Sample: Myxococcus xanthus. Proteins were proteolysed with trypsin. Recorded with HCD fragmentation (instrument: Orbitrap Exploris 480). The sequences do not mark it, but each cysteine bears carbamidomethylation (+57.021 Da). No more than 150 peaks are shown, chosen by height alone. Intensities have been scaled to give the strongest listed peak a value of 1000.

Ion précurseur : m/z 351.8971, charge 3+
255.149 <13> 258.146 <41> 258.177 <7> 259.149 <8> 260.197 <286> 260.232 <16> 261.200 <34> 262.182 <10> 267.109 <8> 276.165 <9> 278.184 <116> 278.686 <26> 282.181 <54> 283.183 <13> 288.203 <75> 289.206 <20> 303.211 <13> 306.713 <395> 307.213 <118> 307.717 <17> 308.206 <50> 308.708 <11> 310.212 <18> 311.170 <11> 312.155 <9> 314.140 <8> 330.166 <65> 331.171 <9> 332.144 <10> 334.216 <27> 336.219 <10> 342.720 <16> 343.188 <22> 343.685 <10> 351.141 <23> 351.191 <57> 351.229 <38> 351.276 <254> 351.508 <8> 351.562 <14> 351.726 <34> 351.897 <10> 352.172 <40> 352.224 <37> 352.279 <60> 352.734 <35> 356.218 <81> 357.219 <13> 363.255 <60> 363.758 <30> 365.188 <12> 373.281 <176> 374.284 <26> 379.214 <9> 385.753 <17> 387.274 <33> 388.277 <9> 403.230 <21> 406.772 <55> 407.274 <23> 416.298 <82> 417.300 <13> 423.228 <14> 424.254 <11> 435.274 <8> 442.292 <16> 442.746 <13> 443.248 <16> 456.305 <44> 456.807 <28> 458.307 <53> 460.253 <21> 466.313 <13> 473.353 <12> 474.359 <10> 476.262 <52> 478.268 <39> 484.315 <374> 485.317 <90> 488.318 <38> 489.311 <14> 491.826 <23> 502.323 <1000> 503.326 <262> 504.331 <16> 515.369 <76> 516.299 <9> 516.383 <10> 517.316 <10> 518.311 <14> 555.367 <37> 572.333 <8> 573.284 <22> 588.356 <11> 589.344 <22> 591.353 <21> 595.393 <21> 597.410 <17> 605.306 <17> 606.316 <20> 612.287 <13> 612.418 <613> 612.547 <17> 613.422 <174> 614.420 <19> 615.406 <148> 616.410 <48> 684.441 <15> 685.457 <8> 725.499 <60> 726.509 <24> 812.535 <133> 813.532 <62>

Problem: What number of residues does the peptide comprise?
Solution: Residues: 10.

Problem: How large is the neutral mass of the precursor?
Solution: Multiplying (m/z − 1.00728) by 3 gives a neutral mass of 1052.669 Da.

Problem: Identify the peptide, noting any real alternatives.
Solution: AAVSLPVLRK, probability 99%

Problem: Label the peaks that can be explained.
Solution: 258.15 AVS internal, 259.15 AVS internal isotope, 303.21 y2, 306.71 y5++, 307.21 y5++ isotope, 307.72 y5++ 2nd isotope, 310.21 LPV internal, 311.17 b4-H2O, 351.90 precursor+++, 363.26 y6++, 363.76 y6++ isotope, 406.77 y7++, 407.27 y7++ isotope, 416.30 y3, 417.30 y3 isotope, 424.25 b5-H2O, 456.31 y8++, 456.81 y8++ isotope, 466.31 PVLR internal, 491.83 y9++, 515.37 y4, 595.39 y5-NH3, 612.42 y5, 613.42 y5 isotope, 614.42 y5 2nd isotope, 725.50 y6, 726.51 y6 isotope, 812.54 y7, 813.53 y7 isotope

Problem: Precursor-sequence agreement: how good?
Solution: Error -1.1 ppm vs. calculated m/z 351.8975.

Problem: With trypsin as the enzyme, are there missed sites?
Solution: It contains 1, located after R9.